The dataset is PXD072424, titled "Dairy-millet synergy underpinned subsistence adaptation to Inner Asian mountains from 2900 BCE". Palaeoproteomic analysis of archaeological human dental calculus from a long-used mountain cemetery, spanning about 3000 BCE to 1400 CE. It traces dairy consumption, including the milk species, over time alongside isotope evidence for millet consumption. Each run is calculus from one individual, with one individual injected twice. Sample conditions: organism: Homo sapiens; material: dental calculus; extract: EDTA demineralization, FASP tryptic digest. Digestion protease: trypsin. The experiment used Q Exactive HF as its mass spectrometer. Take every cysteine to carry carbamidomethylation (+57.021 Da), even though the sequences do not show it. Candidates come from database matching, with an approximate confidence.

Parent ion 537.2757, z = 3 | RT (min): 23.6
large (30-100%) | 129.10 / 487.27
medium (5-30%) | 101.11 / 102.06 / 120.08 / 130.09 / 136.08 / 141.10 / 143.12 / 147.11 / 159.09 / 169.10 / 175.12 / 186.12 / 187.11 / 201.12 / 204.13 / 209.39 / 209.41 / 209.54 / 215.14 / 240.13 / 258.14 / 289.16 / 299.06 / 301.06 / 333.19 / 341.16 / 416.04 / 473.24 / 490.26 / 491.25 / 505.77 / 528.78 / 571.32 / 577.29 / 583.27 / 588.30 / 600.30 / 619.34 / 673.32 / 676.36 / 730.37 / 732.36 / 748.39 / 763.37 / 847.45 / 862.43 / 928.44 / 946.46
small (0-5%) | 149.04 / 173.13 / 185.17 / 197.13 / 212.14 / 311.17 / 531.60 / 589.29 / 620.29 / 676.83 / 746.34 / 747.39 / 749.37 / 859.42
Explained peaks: 147.11: y1+ | 204.13: y2+ | 491.25: y5+ | 619.34: y6+ | 748.39: y7+ | 847.45: y8+ | 620.29: y11++ | 676.83: y12++ | 258.14: b2+ | 600.30: b5+ | 763.37: b6+ | 862.43: b7+ | 732.36: b13++ | 129.10: y1-H2O+ | 130.09: y1-NH3+ | 186.12: y2-H2O+ | 187.11: y2-NH3+ | 473.24: y5-H2O+ | 730.37: y7-H2O+ | 240.13: b2-H2O+ | 583.27: b5-NH3+ | 746.34: b6-NH3+ | 101.11: a1+ | 531.60: parent-NH3+++ | 102.06: E immonium | 136.08: Y immonium
Top hit: KQ(+0.98)INDYVEKGTQ(+0.98)GK
Certainty: very high, 98%
Mods: deamidation on Q2 and deamidation on Q12; Elemental formula: C69H112N18O26; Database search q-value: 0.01; Observed mass: 1608.805 Da; Stretches of unproven order: K1-Q2, N4-D5, G10-Q12